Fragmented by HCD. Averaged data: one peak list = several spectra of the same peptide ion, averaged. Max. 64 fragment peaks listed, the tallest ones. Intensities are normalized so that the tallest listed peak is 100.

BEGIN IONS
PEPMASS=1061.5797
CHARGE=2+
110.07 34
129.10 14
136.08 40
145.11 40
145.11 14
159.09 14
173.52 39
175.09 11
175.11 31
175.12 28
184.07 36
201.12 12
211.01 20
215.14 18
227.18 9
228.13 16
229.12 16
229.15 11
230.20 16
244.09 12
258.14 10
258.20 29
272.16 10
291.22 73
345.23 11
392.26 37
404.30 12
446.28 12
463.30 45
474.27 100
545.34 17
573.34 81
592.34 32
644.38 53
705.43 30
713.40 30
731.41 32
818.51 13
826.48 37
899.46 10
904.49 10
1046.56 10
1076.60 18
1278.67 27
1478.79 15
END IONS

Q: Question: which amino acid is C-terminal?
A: Lysine, i.e. K.

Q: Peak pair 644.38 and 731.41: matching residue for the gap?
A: The peaks are 87.03 apart, matching serine (S) with residue mass 87.03.

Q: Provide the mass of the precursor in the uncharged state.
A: 2121.145 Da = 2 × (m/z − 1.00728).

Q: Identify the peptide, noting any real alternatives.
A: [+144.1021]-LSEVASLW[+15.9949]EELLEATK[+144.1021] (confidence 99%)

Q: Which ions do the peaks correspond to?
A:
145.11  tag ion
159.09  Imm-W
201.12  SL internal
227.18  LL internal
229.12  EV internal
230.20  a1
258.14  VAS internal
258.20  b1
272.16  ASL internal
291.22  y1
345.23  b2
392.26  y2
446.28  a3
463.30  y3
474.27  b3
545.34  a4
573.34  b4
592.34  y4
644.38  b5
705.43  y5
713.40  b6-H2O
731.41  b6
818.51  y6
826.48  b7-H2O
1046.56  b8
1076.60  y8
1278.67  y9
1478.79  y11

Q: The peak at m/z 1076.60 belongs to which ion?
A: The peak at m/z 1076.60 belongs to y8, i.e. the last 8 residues (EELLEATK), charge 1+.